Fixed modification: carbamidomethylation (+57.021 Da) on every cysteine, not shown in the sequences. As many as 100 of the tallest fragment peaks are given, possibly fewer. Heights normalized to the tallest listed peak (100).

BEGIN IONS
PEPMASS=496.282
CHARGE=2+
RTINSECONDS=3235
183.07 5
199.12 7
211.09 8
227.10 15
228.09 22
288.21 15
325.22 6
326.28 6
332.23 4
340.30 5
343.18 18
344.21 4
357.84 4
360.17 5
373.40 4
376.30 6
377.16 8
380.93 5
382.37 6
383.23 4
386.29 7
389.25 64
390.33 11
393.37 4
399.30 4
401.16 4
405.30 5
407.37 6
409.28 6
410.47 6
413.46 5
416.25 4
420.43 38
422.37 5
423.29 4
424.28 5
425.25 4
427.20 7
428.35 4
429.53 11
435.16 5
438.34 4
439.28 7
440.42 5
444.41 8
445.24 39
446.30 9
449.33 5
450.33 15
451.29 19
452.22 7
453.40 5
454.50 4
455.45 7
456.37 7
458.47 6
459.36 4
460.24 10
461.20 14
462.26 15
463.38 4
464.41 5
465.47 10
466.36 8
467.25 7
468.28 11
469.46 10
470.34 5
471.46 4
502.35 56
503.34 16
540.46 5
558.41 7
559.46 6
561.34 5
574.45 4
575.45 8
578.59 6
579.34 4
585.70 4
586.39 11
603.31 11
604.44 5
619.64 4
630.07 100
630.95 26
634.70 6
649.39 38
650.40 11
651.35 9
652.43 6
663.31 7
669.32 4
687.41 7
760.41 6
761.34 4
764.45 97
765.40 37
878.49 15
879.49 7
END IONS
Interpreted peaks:
288.21 → y2 +LR
389.25 → y3 +T
502.35 → y4 +L
649.39 → y5 +F
764.45 → y6 +D
878.49 → y7 +N
228.09 → b2 +LN
343.18 → b3 +D
603.31 → b5 +FL
211.09 → b2-NH3
586.39 → b5-NH3
687.41 → b6-NH3
462.26 → a4
390.33 → y3 iso1
503.34 → y4 iso1
604.44 → b5 iso1
650.40 → y5 iso1
765.40 → y6 iso1
879.49 → y7 iso1
Call: LNDFLTLR - 99%
Mods: none | Calculated monoisotopic mass: 990.5498 Da | Explained intensity: 40% | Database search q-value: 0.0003 | Organism: Trypanosoma cruzi | Precursor neutral mass: 990.549 Da

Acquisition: Species: Trypanosoma cruzi Dm28c. Recorded for this sample: strain: Dm28c; genotype: wild type. The digestion used trypsin. The measurements were made on LTQ Orbitrap XL ETD. Fragment m/z values are accurate only to about 0.5.